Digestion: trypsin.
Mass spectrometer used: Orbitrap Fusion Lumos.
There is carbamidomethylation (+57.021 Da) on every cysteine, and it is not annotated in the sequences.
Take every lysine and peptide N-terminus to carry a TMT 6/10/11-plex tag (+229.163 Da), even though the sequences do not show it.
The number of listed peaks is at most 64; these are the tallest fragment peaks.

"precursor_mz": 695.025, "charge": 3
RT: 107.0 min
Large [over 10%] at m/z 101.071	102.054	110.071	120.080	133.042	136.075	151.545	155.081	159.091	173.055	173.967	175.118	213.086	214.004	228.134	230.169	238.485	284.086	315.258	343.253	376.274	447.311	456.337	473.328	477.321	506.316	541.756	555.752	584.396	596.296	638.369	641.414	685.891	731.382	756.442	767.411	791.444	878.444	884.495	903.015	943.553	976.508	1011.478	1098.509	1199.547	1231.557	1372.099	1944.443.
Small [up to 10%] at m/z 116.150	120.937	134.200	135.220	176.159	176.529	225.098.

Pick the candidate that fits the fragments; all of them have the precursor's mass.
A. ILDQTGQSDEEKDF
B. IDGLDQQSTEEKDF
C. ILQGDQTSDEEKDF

(C)

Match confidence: 0.99
Assignments:
101.071  imm(Q)
102.054  imm(E)
120.080  imm(F)
173.055  int. GD
230.169  tag ion
315.258  a1
343.253  b1
456.337  b2
584.396  b3
638.369  y3
641.414  b4
756.442  b5
767.411  y4
878.444  y5-H2O
884.495  b6
1011.478  y6
1098.509  y7
1199.547  y8